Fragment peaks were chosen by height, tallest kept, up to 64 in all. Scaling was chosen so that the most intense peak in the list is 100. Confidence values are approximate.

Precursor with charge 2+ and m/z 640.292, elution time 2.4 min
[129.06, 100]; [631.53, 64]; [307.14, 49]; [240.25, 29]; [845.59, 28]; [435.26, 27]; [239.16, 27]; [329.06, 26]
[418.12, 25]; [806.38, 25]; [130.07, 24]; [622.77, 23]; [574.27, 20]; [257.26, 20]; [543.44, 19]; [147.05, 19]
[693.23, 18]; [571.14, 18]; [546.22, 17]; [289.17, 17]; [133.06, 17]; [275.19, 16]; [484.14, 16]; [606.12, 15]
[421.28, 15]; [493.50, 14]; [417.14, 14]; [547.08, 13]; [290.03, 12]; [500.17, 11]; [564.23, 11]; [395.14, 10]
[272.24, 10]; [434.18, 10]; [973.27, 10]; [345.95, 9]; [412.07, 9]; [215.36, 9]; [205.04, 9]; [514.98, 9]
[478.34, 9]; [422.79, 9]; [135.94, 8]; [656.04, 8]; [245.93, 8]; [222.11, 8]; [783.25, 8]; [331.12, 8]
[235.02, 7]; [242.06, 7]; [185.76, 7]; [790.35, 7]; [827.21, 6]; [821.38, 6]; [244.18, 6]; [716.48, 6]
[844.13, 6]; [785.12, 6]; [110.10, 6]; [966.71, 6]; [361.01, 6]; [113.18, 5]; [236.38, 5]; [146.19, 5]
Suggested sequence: KQGC[+57.0215]IEEQC[+57.0215]K
Posterior probability: 0.99
PTMs: carbamidomethylation on C4 and carbamidomethylation on C9
Elemental formula: C50H86N16O19S2
Monoisotopic mass: 1278.5697 Da
Explained intensity: 49%
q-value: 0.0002
Neutral mass: 1278.569 Da
Peak assignments: 129.06 y1-H2O+; 147.05 y1+; 239.16 b2-H2O+; 240.25 b2-NH3+; 257.26 b2+; 289.17 y2-H2O+; 307.14 y2+; 417.14 y3-H2O+; 418.12 y3-NH3+; 435.26 y3+; 546.22 y4-H2O+; 564.23 y4+; 631.53 prec-H2O++; 693.23 y5+; 716.48 b6+; 806.38 y6+; 827.21 b7-H2O+; 973.27 b8+

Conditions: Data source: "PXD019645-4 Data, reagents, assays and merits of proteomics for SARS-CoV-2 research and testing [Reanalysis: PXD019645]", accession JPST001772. Enzyme used for proteolysis: trypsin. Note that the instrument was Orbitrap Fusion Lumos. Fragments were measured at unit resolution, so match them within 0.5 m/z.